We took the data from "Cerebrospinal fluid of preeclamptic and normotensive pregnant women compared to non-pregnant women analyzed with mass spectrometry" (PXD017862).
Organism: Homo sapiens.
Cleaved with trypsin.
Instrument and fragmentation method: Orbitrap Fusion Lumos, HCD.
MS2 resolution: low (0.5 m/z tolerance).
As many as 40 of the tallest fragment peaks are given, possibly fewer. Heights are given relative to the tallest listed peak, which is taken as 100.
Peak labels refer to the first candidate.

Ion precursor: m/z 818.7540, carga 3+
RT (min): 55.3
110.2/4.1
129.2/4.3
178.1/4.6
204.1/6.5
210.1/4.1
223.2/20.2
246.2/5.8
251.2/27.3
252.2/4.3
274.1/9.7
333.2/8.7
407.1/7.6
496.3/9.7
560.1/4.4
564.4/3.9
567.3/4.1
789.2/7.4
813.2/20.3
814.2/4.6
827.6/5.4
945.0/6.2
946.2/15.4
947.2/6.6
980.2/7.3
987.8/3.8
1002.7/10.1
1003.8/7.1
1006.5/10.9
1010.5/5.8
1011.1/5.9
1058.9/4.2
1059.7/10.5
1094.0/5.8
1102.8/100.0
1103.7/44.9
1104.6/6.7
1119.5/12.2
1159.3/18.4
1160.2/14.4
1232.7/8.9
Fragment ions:
mz,ion
333.2,y3 +GEK
496.3,y4 +Y
567.3,y5 +A
1119.5,y10
946.2,y17++
1002.7,y18++ +L
1102.8,y20++ +SL
1159.3,y21++ +L
251.2,b2 +HL
564.4,b5 +SLL
827.6,b15++
980.2,b18++ +YAA
129.2,y1-H2O
223.2,a2
813.2,precursor-H2O+++
Suggested sequence: HLSLLTTLSNRVCSQYAAYGEK
Posterior probability: 90%
Other possibilities: none in contention
PTMs: none
Theoretical neutral mass: 2453.2373 Da
Precursor mass error: +1.2 ppm
Matched intensity: 57%
Bond coverage: 9 of 21
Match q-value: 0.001
Taxon: Homo sapiens
Order not shown by the fragments: S3-L4, T6-V12, C13-Q15, Y16-A17, G20-K22